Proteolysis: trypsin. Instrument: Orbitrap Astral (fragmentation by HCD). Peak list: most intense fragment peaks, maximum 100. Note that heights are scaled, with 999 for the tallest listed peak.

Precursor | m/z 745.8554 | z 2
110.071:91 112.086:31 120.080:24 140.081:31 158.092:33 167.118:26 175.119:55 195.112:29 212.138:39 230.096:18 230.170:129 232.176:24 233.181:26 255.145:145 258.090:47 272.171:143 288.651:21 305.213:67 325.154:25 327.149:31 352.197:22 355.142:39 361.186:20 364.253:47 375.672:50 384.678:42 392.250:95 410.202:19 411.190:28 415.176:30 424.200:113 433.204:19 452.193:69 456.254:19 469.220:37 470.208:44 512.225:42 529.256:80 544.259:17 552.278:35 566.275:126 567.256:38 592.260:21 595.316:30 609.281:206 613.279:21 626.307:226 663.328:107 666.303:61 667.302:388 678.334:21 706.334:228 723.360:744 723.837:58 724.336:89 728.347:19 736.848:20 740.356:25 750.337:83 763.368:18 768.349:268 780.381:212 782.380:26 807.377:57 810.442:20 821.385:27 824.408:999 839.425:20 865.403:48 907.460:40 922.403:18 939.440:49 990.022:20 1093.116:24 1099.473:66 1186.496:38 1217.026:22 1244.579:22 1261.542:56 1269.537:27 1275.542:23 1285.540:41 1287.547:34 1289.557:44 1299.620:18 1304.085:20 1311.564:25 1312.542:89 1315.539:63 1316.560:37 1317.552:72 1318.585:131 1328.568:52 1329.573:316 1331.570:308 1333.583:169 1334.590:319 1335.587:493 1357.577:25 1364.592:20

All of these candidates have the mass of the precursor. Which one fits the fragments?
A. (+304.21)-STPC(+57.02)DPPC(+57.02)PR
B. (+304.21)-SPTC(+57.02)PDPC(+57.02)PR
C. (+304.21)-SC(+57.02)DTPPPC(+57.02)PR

Answer: C, (+304.21)-SC(+57.02)DTPPPC(+57.02)PR.

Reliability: very high
Annotated peaks:
ion	m/z
y7	824.408
y6	723.360
b3	667.302
b4	768.349
y6-NH3	706.334
y5	626.307
y5-NH3	609.281
y2-NH3	255.145
y2	272.171
b1	392.250
b4-H2O	750.337
y4	529.256
int. PPPC(+57.02)	452.193
tag ion	305.213
y9	1099.473
y7-NH3	807.377
y1	175.119
y8	939.440
b5	865.403
a1	364.253
int. PC(+57.02)	258.090
y4-NH3	512.225
int. PPC(+57.02)	355.142
b2	552.278
y1-NH3	158.092
imm R-NH3	112.086
y3-NH3	415.176
int. PP	195.112
int. DTPP	411.190
int. PP-CO	167.118
a4	740.356
p-H2O²⁺	736.848
y8-NH3	922.403
int. PC(+57.02)-CO	230.096